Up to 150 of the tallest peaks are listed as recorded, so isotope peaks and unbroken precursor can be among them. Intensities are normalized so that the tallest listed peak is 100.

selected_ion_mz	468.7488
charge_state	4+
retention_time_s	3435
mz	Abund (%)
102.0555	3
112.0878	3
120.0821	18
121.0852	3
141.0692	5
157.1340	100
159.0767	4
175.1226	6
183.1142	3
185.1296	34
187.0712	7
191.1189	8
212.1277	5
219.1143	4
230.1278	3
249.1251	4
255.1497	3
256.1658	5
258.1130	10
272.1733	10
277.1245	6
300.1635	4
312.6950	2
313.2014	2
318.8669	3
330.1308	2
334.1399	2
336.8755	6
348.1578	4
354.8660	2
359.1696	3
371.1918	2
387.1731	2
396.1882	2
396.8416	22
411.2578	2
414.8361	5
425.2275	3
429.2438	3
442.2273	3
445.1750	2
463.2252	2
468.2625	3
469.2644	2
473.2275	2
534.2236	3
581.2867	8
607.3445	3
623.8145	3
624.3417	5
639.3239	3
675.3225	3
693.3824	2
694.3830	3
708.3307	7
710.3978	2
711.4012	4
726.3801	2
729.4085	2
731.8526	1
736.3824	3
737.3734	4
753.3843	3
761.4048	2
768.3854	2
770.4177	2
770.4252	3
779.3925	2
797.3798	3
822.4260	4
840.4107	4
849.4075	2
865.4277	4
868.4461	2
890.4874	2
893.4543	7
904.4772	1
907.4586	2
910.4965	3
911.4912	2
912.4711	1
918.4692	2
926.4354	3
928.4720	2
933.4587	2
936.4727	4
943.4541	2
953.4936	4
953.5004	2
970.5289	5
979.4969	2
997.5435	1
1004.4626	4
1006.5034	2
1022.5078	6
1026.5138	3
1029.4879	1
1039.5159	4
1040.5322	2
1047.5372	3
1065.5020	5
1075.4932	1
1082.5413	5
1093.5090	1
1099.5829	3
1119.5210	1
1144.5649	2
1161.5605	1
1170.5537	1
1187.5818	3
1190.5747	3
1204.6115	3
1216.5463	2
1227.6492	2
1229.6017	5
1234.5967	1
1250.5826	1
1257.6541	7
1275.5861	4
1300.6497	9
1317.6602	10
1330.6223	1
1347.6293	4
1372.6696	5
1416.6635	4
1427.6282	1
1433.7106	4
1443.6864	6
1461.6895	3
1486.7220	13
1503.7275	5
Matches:
#1 AIALADAFEAEEGRRPR (confidence 0.99)
Elemental formula: C80H130N26O26
Precursor error: +0.6 ppm
Share of listed intensity explained: 46%
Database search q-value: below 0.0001
Organism: Corynebacterium glutamicum
Precursor neutral mass: 1870.966 Da
Residues whose order the peaks leave open: A1-I2, A5-D6, F8-E9, A10-E11, E12-R15, P16-R17
Ion assignments:
272.1733: y2
770.4252: y6
970.5289: y8
623.8145: y10++
1317.6602: y11
1503.7275: y13
185.1296: b2
256.1658: b3
255.1497: y2-NH3
953.4936: y8-NH3
1082.5413: y9-NH3
1229.6017: y10-NH3
1300.6497: y11-NH3
708.3307: y12-NH3++
1486.7220: y13-NH3
157.1340: a2
159.0767: int AD-CO
187.0712: int AD
191.1189: int AF-CO
219.1143: int AF
330.1308: int EAE
334.1399: int DAF
348.1578: int AFE
371.1918: int ALAD
102.0555: E immonium
112.0878: R-NH3 immonium
120.0821: F immonium
121.0852: F immonium isotope

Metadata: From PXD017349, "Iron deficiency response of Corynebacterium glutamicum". The sample was prepared from Corynebacterium glutamicum ATCC 13032. The sample: strain: ATCC 13032; genotype: wild type; material: cells; medium: glucose minimal medium; time: late exponential phase; treatment: regular iron; dose: 36 µM iron. Digest: trypsin. The mass spectrometer used for acquisition was TripleTOF 6600.